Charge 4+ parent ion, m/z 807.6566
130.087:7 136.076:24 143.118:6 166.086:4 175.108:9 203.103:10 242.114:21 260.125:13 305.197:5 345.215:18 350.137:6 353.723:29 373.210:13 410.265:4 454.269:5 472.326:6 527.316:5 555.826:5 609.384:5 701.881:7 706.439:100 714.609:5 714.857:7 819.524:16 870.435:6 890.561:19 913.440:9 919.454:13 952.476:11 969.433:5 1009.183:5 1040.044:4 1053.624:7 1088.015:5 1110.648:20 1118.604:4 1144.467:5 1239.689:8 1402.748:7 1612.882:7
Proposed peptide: TTGIVM[Oxidation]DSGDGVTHT[Formyl]VPIYEGYALPHAILR
How sure: 0.30
Other contenders: TTGIVM[Oxidation]DSGDGVT[Formyl]HTVPIYEGYALPHAILR (0.30); TTGIVM[Oxidation]DS[Formyl]GDGVTHTVPIYEGYALPHAILR (0.20)
Positional isomers that this scan does not fully resolve.
Measured neutral mass: 3226.597 Da
Peak labels under the best match: 136.076 is imm Y | 175.108 is a2 | 203.103 is b2 | 242.114 is b3-H2O | 260.125 is b3 | 305.197 is y5++ | 345.215 is a4 | 350.137 is internal YEG | 353.723 is y6++ | 373.210 is b4 | 410.265 is y7++ | 454.269 is b5-H2O | 472.326 is y4 | 527.316 is y9++ | 555.826 is y10++ | 609.384 is y5 | 701.881 is y12++ | 706.439 is y6 | 819.524 is y7 | 870.435 is y24+++ | 890.561 is y8 | 913.440 is b18++ | 919.454 is y25+++ | 952.476 is y26+++ | 1009.183 is y28+++ | 1053.624 is y9 | 1110.648 is y10 | 1239.689 is y11 | 1402.748 is y12 | 1612.882 is y14

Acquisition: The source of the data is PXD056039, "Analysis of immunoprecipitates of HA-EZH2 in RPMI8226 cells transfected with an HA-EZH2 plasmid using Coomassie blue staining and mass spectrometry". The material is from Homo sapiens. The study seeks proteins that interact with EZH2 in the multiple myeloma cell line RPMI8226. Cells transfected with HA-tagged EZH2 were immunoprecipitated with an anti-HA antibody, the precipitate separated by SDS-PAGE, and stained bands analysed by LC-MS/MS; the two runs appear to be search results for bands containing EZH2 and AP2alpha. Conditions of this sample: strain: RPMI8226; material: myeloma cell line immunoprecipitate; genotype: transfected with HA-EZH2 plasmid; treatment: anti-HA immunoprecipitation (bait HA-EZH2); extract: anti-HA immunoprecipitate, SDS-PAGE gel band, trypsin digest. The sample was digested using trypsin. Which instrument and fragmentation? LTQ Orbitrap and HCD.